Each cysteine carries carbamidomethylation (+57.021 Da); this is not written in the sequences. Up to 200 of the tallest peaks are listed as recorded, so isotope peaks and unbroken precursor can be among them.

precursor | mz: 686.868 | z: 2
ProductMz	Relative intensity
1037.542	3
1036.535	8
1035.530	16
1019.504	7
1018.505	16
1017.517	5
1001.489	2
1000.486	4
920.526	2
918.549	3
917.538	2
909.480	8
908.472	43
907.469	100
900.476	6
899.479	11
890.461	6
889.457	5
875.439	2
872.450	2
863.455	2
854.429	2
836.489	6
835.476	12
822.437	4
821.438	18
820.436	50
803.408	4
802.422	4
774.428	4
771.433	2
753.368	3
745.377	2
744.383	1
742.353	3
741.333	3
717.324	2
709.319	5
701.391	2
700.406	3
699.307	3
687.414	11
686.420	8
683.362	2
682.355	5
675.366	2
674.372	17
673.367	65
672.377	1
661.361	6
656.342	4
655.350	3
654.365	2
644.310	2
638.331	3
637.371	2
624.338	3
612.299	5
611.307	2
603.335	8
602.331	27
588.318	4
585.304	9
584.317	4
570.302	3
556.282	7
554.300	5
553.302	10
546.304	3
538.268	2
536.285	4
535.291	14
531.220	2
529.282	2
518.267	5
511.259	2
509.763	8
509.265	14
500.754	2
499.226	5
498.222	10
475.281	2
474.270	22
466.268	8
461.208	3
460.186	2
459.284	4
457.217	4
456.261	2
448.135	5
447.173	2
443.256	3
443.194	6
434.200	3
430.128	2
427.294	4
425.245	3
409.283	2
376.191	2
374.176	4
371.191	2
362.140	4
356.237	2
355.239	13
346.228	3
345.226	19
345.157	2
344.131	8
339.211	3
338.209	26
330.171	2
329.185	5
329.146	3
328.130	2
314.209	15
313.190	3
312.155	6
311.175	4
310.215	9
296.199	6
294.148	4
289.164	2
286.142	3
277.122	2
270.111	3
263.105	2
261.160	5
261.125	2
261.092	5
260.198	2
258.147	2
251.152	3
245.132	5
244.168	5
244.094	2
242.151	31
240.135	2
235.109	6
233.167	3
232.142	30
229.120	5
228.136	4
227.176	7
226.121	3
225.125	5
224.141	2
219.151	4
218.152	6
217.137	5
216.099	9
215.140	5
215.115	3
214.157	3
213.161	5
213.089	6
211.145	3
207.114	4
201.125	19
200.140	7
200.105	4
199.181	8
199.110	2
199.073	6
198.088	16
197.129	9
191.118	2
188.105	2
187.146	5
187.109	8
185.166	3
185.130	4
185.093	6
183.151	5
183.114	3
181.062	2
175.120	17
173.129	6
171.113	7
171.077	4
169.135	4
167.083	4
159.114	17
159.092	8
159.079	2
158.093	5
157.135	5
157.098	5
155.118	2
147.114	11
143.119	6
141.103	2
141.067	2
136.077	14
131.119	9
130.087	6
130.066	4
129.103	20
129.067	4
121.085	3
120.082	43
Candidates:
  [Gln->pyro-Glu]-QLLQSFAQELGR: confident
Modified residues: cyclisation to pyroglutamate on the N-terminus; Chemical formula: C61H97N17O19; Theoretical neutral mass: 1371.7147 Da; Intensity explained: 59%; Bond coverage: 10 of 11; Neutral mass: 1371.721 Da; Order taken from the database: Q1-L2
Peaks accounted for: 120.082 -> immonium F; 121.085 -> immonium F M+1; 143.119 -> internal LG-CO; 158.093 -> y1-NH3; 171.113 -> internal LG; 175.120 -> y1; 188.105 -> internal QS-CO; 197.129 -> a2; 198.088 -> internal QS-H2O; 199.181 -> internal LL-CO; 200.105 -> internal AQ; 207.114 -> b2-H2O; 214.157 -> internal LQ-CO; 215.115 -> y2-NH3; 216.099 -> internal QS; 225.125 -> b2; 227.176 -> internal LL; 232.142 -> y2; 235.109 -> internal SF; 242.151 -> internal LQ; 310.215 -> a3; 311.175 -> internal LQS-H2O; 329.146 -> internal AQE; 329.185 -> internal LQS; 338.209 -> b3; 339.211 -> b3 M+1; 345.226 -> y3; 346.228 -> y3 M+1; 355.239 -> internal LLQ; 456.261 -> y4-H2O; 466.268 -> b4; 474.270 -> y4; 509.265 -> y9-H2O++; 509.763 -> y9-H2O++ M+1; 518.267 -> y9++; 535.291 -> b5-H2O; 553.302 -> b5; 554.300 -> b5 M+1; 584.317 -> y5-H2O; 585.304 -> y5-NH3; 602.331 -> y5; 603.335 -> y5 M+1; 655.350 -> y6-H2O; 656.342 -> y6-NH3; 673.367 -> y6; 674.372 -> y6 M+1; 682.355 -> b6-H2O; 683.362 -> b6-H2O M+1; 802.422 -> y7-H2O; 803.408 -> y7-NH3; 820.436 -> y7; 821.438 -> y7 M+1; 822.437 -> y7 M+2; 889.457 -> y8-H2O; 890.461 -> y8-H2O M+1; 907.469 -> y8; 908.472 -> y8 M+1; 909.480 -> y8 M+2; 1017.517 -> y9-H2O; 1018.505 -> y9-NH3; 1019.504 -> y9-NH3 M+1; 1035.530 -> y9; 1036.535 -> y9 M+1; 1037.542 -> y9 M+2

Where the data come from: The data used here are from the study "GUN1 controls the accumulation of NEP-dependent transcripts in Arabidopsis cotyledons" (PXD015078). The sample under study is from Arabidopsis thaliana. Experimental condition: strain: Col-0; genotype: wild type; material: seedlings (cotyledons); treatment: lincomycin; time: 6 days after sowing; extract: soluble protein fraction. Peptides were produced with trypsin as the protease. Note that the instrument was Q Exactive.